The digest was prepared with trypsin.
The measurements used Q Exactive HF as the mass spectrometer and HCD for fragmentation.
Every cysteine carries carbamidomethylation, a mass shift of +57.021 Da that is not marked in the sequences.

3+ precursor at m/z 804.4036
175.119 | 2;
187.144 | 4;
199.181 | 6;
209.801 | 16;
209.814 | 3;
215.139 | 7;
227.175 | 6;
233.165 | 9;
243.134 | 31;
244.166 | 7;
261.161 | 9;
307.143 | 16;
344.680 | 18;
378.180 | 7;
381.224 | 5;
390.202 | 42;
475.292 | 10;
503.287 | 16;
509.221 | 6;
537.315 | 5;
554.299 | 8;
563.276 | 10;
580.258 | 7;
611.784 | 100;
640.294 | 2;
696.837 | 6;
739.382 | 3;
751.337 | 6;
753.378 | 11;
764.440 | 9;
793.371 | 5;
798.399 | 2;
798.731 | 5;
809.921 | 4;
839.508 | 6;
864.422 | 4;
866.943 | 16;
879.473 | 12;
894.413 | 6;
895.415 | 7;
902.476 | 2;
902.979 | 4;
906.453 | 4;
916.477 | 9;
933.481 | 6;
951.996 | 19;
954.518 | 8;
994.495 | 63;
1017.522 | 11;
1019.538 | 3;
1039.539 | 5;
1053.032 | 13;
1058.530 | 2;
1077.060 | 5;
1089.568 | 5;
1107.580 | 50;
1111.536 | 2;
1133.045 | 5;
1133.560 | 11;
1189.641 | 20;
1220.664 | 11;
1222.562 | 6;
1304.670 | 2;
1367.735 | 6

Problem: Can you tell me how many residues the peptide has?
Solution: Residues: 22.

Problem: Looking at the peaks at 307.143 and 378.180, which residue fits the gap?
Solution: Observed 71.037, residue mass 71.037, matched to alanine (A).

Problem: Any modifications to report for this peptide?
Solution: Yes. The peptide carries the following: deamidation on N11.

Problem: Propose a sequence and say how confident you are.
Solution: {"RRYPDASGGFN[Deamidated]GLILNVAMACK": "98%"}

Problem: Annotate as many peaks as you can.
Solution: {"int(LI-CO)": 199.181, "int(LI)": 227.175, "y2": 307.143, "b5(2+)": 344.680, "y3": 378.180, "y4": 509.221, "y5": 580.258, "b11(2+)": 611.784, "b12(2+)": 640.294, "b13(2+)": 696.837, "b14(2+)": 753.378, "y7": 793.371, "precursor-H2O(3+)": 798.399, "precursor-NH3(3+)": 798.731, "b15(2+)": 809.921, "b16(2+)": 866.943, "y8": 906.453, "b17(2+)": 916.477, "b18(2+)": 951.996, "b19(2+)": 1017.522, "y9": 1019.538, "b20(2+)": 1053.032, "b21(2+)": 1133.045, "y11": 1189.641, "b11": 1222.562, "y12": 1304.670}

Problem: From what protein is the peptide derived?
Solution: Fructose-1,6-bisphosphatase class 1 2 (fbp2, P19911), residues 18 to 39; the same sequence is also encoded elsewhere (other genes: 1).

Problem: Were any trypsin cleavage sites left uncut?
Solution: 2: after R1 and R2.